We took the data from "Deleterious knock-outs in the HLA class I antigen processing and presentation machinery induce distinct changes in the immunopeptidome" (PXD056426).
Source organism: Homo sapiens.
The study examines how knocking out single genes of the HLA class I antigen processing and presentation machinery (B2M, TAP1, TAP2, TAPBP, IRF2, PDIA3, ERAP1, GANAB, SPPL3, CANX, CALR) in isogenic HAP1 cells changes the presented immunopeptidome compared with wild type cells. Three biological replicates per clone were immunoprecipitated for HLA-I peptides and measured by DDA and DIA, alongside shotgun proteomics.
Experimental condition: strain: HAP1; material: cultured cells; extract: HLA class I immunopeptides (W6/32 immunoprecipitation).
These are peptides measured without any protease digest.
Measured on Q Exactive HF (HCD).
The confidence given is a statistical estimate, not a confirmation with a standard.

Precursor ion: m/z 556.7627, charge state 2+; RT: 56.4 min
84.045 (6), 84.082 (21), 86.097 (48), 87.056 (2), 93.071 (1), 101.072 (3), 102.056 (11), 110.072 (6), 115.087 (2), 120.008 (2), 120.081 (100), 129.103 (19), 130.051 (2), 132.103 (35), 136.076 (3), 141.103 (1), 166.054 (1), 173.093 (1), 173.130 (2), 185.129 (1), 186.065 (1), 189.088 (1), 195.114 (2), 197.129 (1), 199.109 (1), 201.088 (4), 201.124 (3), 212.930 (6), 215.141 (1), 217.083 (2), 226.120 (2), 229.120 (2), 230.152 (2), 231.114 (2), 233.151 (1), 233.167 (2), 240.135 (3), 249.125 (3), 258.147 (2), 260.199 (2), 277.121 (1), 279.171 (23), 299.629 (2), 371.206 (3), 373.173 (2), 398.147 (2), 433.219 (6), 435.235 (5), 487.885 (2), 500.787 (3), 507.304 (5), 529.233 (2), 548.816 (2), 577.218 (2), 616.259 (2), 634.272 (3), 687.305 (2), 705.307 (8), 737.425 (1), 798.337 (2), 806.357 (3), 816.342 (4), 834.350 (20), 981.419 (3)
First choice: KEDSSSAEFL, 99%
Modifications: none
Calculated monoisotopic mass: 1111.5033 Da
Mass error: +6.7 ppm
Matched intensity: 73%
Bond coverage: 6 of 9
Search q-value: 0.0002
Protein match: Sorting nexin-1 (SNX1, Q13596)
Residues: 226-235
Observed mass: 1111.511 Da
Fragment assignments: y1 = 132.10; y2 = 279.17; b2 = 258.15; b3 = 373.17; b6 = 634.27; b7 = 705.31; b8 = 834.35; b9 = 981.42; b2-H2O = 240.14; b6-H2O = 616.26; b8-H2O = 816.34; a2 = 230.15; a8 = 806.36; int(AE-CO) = 173.09; int(AE) = 201.09; int(EF-CO) = 249.13; int(EF) = 277.12; imm E-H2O = 84.05; imm K-NH3 = 84.08; imm L/I = 86.10; imm E = 102.06; imm F = 120.08